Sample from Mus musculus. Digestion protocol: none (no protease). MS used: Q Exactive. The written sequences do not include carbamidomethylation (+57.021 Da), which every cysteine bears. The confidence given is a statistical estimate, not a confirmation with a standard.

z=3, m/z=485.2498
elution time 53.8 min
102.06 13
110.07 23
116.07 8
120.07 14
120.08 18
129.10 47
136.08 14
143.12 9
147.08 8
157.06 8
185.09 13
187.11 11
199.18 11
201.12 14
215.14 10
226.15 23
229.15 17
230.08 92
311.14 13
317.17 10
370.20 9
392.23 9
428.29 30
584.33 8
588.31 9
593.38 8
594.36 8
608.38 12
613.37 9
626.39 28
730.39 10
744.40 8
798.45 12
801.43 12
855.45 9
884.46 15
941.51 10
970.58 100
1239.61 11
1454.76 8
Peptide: HIHITQATETTTT
P(correct): 90%
Modified residues: none
Formula: C61H100N18O23
Precursor error: +4.6 ppm
Protein: Clathrin interactor 1 (Clint1, Q99KN9)
Peak annotations: 110.07 immonium H, 884.46 b(8)-H2O, 120.07 y(1), 102.06 y(1)-H2O, 801.43 b(7), 730.39 b(6), 370.20 b(3)-H2O, 584.33 b(5)-H2O